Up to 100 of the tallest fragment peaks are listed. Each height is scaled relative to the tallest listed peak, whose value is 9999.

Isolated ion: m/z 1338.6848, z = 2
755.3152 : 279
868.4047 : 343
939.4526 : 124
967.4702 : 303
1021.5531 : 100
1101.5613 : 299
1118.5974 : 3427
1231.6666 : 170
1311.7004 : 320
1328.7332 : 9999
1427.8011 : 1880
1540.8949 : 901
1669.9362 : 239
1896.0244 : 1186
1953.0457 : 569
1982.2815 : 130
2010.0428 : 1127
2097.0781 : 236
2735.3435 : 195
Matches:
- FYAPTSGGPEELVPIPGNTNYAILR (prob. 0.90)
Calculated mass: 2675.3595 Da
Precursor error: -1.7 ppm
Share of listed intensity explained: 94%
Bond coverage: 11 of 24
Protein match: Collagen alpha-1(XII) chain (Col12a1, Q60847)
Residues: 1879-1903
Taxon: Mus musculus
Measured neutral mass: 2675.355 Da
Specificity: one end was not made by the enzyme
Order not fixed by the main ion series: F1-T5, P9-E10, G17-R25
Matched peaks:
1328.73,y12
1118.60,y10
1427.80,y13
1896.02,y17
2010.04,y19
1540.89,y14
1953.05,y18
1311.70,y12-NH3
1101.56,y10-NH3
1669.94,y15
2097.08,y20
1231.67,y11
1021.55,y9

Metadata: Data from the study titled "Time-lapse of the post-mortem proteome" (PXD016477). The biological source of the sample is Mus musculus. Recorded for this sample: strain: CBB6F1; material: mandible (dentary); genotype: wild type; treatment: post-mortem at 21 °C; time: 24 h post-mortem. The digesting enzyme was trypsin. Run on Q Exactive.